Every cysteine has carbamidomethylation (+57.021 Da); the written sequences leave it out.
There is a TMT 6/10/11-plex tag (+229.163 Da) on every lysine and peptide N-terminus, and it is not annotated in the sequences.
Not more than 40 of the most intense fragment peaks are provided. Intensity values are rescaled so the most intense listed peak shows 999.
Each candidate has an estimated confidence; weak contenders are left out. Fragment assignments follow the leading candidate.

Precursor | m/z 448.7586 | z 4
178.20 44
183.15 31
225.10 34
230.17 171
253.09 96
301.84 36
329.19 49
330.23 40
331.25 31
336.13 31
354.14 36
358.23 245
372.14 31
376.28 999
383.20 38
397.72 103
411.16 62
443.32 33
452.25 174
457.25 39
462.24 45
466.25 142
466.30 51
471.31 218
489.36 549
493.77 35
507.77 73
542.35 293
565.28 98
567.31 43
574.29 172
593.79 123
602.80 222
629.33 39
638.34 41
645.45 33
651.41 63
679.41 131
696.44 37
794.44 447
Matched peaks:
376.28	y_1
489.36	y_2
645.45	y_4
358.23	b_1
471.31	b_2
542.35	b_3
679.41	b_4
794.44	b_5
397.72	b_5(2+)
466.25	b_6(2+)
574.29	b_8(2+)
383.20	b_8(3+)
602.80	b_9(2+)
457.25	b_6-18(2+)
507.77	b_7-18(2+)
565.28	b_8-18(2+)
593.79	b_9-18(2+)
330.23	a_1
443.32	a_2
651.41	a_4
225.10	HD-28 internal
253.09	HD internal
336.13	DHT-18 internal
354.14	DHT internal
411.16	HTDG internal
230.17	whole tag
Candidates:
  QLAHDHTDGVIK - 99%
Chemical formula: C73[13C]8H132N20[15N]2O23
Calculated monoisotopic mass: 1791.0045 Da
Observed mass: 1791.005 Da
Termini: one end was not made by the enzyme

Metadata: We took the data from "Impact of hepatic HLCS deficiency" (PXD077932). Sample: Mus musculus. Proteins were proteolysed with trypsin. The measurements used Orbitrap Fusion Lumos as the mass spectrometer and HCD for fragmentation.